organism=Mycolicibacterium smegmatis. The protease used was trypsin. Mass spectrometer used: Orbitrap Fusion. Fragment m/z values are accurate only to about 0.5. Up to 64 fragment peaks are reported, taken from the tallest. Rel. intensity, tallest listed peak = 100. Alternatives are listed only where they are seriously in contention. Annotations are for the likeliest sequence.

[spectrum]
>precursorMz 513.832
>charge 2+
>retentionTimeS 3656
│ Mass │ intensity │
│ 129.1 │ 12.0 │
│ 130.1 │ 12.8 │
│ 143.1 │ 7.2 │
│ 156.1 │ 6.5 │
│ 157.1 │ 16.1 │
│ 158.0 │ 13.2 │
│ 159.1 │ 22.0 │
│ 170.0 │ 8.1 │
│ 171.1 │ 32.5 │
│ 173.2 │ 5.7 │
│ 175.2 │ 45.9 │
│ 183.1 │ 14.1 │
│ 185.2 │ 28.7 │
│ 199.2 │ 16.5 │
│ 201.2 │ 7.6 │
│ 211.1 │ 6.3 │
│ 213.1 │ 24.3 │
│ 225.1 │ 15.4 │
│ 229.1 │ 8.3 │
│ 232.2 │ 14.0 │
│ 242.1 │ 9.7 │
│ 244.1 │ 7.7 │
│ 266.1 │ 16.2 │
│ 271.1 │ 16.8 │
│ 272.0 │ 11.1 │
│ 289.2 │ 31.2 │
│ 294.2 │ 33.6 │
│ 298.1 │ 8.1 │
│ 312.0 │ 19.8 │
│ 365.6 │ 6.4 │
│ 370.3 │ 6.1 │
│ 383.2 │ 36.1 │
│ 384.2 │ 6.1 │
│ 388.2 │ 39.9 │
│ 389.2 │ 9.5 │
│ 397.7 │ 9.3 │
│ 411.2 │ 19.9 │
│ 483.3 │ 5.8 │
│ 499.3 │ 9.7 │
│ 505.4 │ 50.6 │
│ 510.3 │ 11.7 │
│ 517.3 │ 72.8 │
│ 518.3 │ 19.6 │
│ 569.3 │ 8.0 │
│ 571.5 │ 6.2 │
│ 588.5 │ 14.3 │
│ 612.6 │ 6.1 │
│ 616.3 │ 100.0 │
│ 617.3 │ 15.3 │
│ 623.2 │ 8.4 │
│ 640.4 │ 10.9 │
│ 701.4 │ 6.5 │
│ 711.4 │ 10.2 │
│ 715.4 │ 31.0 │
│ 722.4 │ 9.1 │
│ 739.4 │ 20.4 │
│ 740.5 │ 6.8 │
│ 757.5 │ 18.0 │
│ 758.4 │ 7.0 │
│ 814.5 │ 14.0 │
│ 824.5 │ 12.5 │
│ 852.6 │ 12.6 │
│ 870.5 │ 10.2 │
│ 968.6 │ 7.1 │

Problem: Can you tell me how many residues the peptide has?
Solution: 8 residues in total.

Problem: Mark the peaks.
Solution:
y1 +R: 175.2
y5: 571.5
y6 +W: 757.5
y7 +L: 870.5
b4: 569.3
b5 +A: 640.4
b6 +V: 739.4
b7 +L: 852.6
y1-H2O: 157.1
y2-NH3: 271.1
b6-NH3: 722.4
a1: 129.1
a2: 242.1
imm(W): 159.1
y6 M+1: 758.4

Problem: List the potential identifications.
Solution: RLWLAVLR
Estimated confidence: confident

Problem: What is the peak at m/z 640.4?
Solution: The annotation at m/z 640.4 is b5, which stands for the first 5 residues (RLWLA), charge 1+.

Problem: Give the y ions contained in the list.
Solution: y1, y5, y6 and y7.

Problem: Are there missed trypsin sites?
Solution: Count: 1. Location: after R1.